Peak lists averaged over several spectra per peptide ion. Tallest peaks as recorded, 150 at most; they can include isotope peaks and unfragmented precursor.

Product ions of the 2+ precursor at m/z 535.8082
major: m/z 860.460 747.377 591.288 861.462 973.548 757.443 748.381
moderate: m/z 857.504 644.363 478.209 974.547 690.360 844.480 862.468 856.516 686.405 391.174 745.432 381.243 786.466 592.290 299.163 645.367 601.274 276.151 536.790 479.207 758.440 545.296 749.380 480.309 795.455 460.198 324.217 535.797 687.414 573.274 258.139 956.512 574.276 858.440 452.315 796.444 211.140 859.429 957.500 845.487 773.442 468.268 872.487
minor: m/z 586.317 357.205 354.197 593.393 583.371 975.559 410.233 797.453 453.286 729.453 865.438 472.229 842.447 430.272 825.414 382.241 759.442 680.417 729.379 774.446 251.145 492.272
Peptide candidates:
  PLLGVISDEK - very strong
Backbone bonds with an ion: 8 of 9 | Order not shown by the fragments: E9-K10
Peak identities:
m/z 211.140: b2
m/z 258.139: y2-H2O
m/z 276.151: y2
m/z 324.217: b3
m/z 357.205: int. GVIS
m/z 381.243: b4
m/z 382.241: b4 isotope
m/z 391.174: y3
m/z 452.315: a5
m/z 460.198: y4-H2O
m/z 478.209: y4
m/z 479.207: y4 isotope
m/z 480.309: b5
m/z 535.797: parent 2+
m/z 573.274: y5-H2O
m/z 591.288: y5
m/z 592.290: y5 isotope
m/z 593.393: b6
m/z 680.417: b7
m/z 690.360: y6
m/z 729.379: y7-H2O
m/z 747.377: y7
m/z 748.381: y7 isotope
m/z 749.380: y7 2nd isotope
m/z 795.455: b8
m/z 842.447: y8-H2O
m/z 860.460: y8
m/z 861.462: y8 isotope
m/z 862.468: y8 2nd isotope
m/z 956.512: y9-NH3
m/z 957.500: y9-NH3 isotope
m/z 973.548: y9
m/z 974.547: y9 isotope
m/z 975.559: y9 2nd isotope

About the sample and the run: The sample comes from Zea mays. Dissociation method: CID.